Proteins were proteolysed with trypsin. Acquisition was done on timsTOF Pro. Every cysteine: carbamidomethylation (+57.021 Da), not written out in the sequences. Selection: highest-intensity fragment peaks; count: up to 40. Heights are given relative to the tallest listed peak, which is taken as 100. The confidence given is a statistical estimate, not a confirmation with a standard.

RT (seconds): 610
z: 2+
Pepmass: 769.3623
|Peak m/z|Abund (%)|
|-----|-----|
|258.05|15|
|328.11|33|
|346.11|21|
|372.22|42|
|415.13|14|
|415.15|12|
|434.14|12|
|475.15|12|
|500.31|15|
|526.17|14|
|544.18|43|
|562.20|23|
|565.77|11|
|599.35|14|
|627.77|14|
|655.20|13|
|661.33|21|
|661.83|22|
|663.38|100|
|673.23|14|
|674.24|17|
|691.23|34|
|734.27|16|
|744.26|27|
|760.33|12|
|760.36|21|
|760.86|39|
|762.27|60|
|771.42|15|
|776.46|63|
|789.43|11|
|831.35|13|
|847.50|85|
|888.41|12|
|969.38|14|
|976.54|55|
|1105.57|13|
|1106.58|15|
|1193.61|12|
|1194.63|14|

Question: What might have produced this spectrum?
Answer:
1) DTESEEALYKPGAK (99%)

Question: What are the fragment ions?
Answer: 663.38 -> y(6)+; 847.50 -> y(8)+; 776.46 -> y(7)+; 762.27 -> b(7)+; 976.54 -> y(9)+; 544.18 -> b(5)-H2O+; 372.22 -> y(4)+; 760.86 -> p-NH3++; 691.23 -> b(6)+; 328.11 -> b(3)-H2O+; 744.26 -> b(7)-H2O+; 562.20 -> b(5)+; 661.83 -> y(12)++ isotope; 661.33 -> y(12)++; 760.36 -> p-H2O++; 734.27 -> a(7)+; 500.31 -> y(5)+; 1106.58 -> y(10)+ isotope; 673.23 -> b(6)-H2O+; 1105.57 -> y(10)+